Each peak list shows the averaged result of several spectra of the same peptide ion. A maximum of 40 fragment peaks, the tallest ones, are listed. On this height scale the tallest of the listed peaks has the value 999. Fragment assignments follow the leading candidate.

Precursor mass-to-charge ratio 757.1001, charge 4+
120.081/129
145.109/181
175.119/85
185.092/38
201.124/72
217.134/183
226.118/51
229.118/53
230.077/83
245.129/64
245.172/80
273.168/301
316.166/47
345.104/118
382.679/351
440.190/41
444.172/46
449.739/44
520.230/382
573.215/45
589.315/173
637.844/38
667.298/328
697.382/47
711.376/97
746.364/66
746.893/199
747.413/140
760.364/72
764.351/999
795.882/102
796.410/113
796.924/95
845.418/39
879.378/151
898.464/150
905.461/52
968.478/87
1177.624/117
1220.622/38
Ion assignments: 120.08 -> imm(F); 145.11 -> tag ion; 175.12 -> y1; 201.12 -> internal DL-CO; 217.13 -> internal PF-CO; 229.12 -> internal DL; 230.08 -> internal GGD; 245.13 -> internal PF; 245.17 -> a1; 273.17 -> b1; 316.17 -> internal PFA; 345.10 -> internal GGDD; 382.68 -> y6^2+; 440.19 -> y7^2+; 449.74 -> b6^2+; 520.23 -> y4; 589.32 -> b9-H3PO4^2+; 637.84 -> b10-H3PO4^2+; 667.30 -> y5; 711.38 -> b11-H3PO4^2+; 746.89 -> b12-H3PO4^2+; 760.36 -> b11^2+; 764.35 -> y6; 795.88 -> b12^2+; 845.42 -> b13^2+; 879.38 -> y7; 898.46 -> b6; 968.48 -> b17-H3PO4^2+; 1177.62 -> b9-H3PO4
Interpretation: (+144.10)-QPAWRDPLS(+79.97)PFAVGGDDLDPFGC(+57.02)QR
Match confidence: 0.99
Runners-up: none found
Theoretical neutral mass: 3024.3711 Da | Matched intensity: 87% | Bond coverage: 10 of 24 | From protein: Proteasome inhibitor PI31 subunit (Psmf1, Q8BHL8)

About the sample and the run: The sample comes from Mus musculus. Precursor fragmentation: HCD.